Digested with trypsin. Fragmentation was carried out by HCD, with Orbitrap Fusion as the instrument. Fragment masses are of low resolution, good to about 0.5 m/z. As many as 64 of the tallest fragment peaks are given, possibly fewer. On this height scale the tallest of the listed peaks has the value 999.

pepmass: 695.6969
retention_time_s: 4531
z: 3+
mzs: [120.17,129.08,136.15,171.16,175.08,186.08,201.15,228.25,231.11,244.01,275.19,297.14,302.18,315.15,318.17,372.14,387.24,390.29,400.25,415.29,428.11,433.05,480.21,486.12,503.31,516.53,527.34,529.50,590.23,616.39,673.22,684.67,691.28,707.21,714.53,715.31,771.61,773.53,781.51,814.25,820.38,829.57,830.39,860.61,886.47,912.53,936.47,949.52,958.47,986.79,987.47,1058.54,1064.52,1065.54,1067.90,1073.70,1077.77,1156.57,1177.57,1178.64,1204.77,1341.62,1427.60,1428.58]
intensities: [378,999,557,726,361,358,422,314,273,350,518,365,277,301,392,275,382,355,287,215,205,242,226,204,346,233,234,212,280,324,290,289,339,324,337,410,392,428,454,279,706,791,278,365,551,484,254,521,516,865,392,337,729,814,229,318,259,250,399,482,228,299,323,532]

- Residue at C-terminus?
  Lysine, symbol K.

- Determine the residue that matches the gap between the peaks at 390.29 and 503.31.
  Peak-to-peak difference 113.02; matches leucine or isoleucine (L/I), residue mass 113.08.

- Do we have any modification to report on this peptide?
  No, nothing to report.

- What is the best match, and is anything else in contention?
  LGGSLTESYLDEGFLLDKK
Assignment confidence: 99%
Also possible: -

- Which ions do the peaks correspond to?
  m/z 275.19: y2
m/z 390.29: y3
m/z 503.31: y4
m/z 616.39: y5
m/z 820.38: y7
m/z 949.52: y8
m/z 1064.52: y9
m/z 1177.57: y10
m/z 1427.60: y12
m/z 714.53: y12^2+
m/z 829.57: y14^2+
m/z 958.47: y17^2+
m/z 986.79: y18^2+
m/z 171.16: b2
m/z 228.25: b3
m/z 315.15: b4
m/z 428.11: b5
m/z 129.08: y1-18
m/z 372.14: y3-18
m/z 297.14: b4-18
m/z 400.25: a5
m/z 120.17: imm F
m/z 136.15: imm Y

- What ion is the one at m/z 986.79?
  That's y18^2+ at m/z 986.79, in other words the last 18 residues (GGSLTESYLDEGFLLDKK), charge 2+.

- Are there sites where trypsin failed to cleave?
  The sequence shows 1: after K18.

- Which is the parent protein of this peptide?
  T-complex protein 1 subunit beta (cct2.L, A0A1L8GYM0), residues 205 to 223.